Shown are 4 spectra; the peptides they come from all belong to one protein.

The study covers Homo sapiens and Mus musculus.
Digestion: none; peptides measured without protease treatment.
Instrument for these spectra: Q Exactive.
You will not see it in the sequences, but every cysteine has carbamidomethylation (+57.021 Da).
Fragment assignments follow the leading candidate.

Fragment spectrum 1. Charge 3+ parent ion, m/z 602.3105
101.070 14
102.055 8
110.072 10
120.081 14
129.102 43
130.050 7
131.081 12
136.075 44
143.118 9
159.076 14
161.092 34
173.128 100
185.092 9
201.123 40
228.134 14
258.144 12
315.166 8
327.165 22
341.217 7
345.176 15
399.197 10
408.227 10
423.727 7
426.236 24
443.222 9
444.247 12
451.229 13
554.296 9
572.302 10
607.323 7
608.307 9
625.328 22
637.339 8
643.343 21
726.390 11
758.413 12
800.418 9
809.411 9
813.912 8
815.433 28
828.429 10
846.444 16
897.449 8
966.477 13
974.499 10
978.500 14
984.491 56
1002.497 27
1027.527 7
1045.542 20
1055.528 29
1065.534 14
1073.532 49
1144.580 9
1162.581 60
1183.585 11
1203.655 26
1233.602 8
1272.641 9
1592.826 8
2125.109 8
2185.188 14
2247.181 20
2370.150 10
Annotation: 173.128 a2, 1162.581 y12, 136.075 imm Y, 201.123 b2, 161.092 y2, 815.433 y9, 426.236 b5-H2O, 625.328 b7-H2O, 327.165 b4-H2O, 643.343 b7, 345.176 b4, 228.134 int(VQ), 101.070 imm Q, 159.076 int(SA), 978.500 y10, 1065.534 y11, 258.144 b3, 131.081 int(SA-CO), 444.247 b5, 758.413 y8, 572.302 b6, 185.092 int(PS), 1144.580 y12-H2O, 809.411 b9-H2O, 554.296 b6-H2O, 608.307 y13-H2O²⁺, 813.912 b17-H2O²⁺, 315.166 int(SVQ)
Sequence: SLGSVQAPSYGARPVSSAA
Match probability: 99%

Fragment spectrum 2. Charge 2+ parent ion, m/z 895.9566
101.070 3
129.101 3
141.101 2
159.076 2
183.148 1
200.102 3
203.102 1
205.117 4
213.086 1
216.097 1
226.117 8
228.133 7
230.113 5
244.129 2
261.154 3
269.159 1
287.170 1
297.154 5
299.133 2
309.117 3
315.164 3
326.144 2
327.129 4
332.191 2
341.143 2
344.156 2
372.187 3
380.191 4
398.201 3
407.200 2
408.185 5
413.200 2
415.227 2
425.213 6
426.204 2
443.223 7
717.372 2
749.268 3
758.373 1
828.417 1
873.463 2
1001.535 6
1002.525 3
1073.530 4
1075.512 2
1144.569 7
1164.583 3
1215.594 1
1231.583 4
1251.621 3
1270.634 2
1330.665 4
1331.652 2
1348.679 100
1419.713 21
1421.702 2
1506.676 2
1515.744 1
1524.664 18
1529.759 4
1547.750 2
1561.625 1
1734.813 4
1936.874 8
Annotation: 1348.679 y14, 1419.713 y15, 226.117 b3-H2O, 228.133 int(VQ), 443.223 b5, 1001.535 y11, 425.213 b5-H2O, 297.154 int(QAP), 230.113 int(SAA), 205.117 y2, 1529.759 y16-H2O, 1330.665 y14-H2O, 1251.621 y13, 315.164 int(SVQ), 200.102 int(QA), 372.187 b4, 101.070 imm Q, 1164.583 y12, 244.129 b3, 415.227 a5, 873.463 y9, 1270.634 b13, 1547.750 y16, 426.204 b5-NH3, 159.076 int(SA), 717.372 y8, 1331.652 y14-NH3, 1515.744 b16, 828.417 b18-H2O²⁺, 758.373 b16²⁺
Sequence: GSVQAPSYGARPVSSAASV
Match probability: 99%

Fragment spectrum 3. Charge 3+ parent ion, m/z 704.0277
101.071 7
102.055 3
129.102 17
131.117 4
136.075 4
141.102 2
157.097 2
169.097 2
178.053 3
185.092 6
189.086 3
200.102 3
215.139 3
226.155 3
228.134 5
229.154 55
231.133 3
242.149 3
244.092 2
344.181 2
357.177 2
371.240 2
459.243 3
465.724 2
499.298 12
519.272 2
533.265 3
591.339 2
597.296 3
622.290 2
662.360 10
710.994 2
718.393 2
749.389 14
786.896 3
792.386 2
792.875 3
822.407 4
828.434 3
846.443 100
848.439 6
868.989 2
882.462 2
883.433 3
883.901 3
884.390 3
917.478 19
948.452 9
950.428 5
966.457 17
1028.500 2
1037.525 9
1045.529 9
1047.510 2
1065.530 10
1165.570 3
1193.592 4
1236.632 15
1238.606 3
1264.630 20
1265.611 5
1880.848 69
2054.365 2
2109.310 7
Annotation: 846.443 y8, 1264.630 b12, 917.478 y9, 966.457 b9, 1236.632 a12, 749.389 y7, 499.298 y5, 1065.530 b10, 662.360 y6, 1045.529 y10, 948.452 b9-H2O, 101.071 imm Q, 185.092 int(PS), 228.134 int(VQ), 1193.592 b11, 136.075 imm Y, 822.407 b7, 215.139 y2, 828.434 y8-H2O, 200.102 int(QA), 597.296 b11²⁺, 459.243 y9²⁺, 189.086 b2, 533.265 b10²⁺, 169.097 int(AP), 157.097 int(PS-CO), 622.290 b5, 371.240 y3, 141.102 int(AP-CO), 1047.510 b10-H2O, 1028.500 y10-NH3
Sequence: STNYRSLGSVQAPSYGARPV
Match probability: 99%

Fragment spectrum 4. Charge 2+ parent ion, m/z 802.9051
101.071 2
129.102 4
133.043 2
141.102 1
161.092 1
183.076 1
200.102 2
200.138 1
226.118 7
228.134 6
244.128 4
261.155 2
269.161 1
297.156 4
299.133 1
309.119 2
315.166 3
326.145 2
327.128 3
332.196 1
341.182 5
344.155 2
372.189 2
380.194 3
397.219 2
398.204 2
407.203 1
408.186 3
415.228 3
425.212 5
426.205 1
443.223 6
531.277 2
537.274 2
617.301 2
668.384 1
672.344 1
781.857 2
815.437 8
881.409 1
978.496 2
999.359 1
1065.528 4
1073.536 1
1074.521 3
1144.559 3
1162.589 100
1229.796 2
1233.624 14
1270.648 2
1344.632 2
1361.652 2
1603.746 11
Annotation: 1162.589 y12, 1233.624 y13, 815.437 y9, 226.118 b3-H2O, 228.134 int(VQ), 443.223 b5, 425.212 b5-H2O, 297.156 int(QAP), 244.128 b3, 1065.528 y11, 1074.521 b11, 1144.559 y12-H2O, 315.166 int(SVQ), 415.228 a5, 101.071 imm Q, 200.102 int(QA), 978.496 y10, 531.277 y6, 1344.632 y14-NH3, 372.189 b4, 1270.648 b13, 161.092 y2, 672.344 y14-H2O²⁺, 426.205 b5-NH3, 200.138 int(VQ-CO)
Sequence: GSVQAPSYGARPVSSAA
Match probability: 99%

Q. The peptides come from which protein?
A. Keratin, type I cytoskeletal 18 (KRT18, P05783, Homo sapiens).

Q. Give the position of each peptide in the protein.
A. STNYRSLGSVQAPSYGARPV (10-29), SLGSVQAPSYGARPVSSAA (15-33), GSVQAPSYGARPVSSAA (17-33), GSVQAPSYGARPVSSAASV (17-35).

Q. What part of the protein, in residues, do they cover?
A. They cover 6% of the protein, 26 of its 430 residues.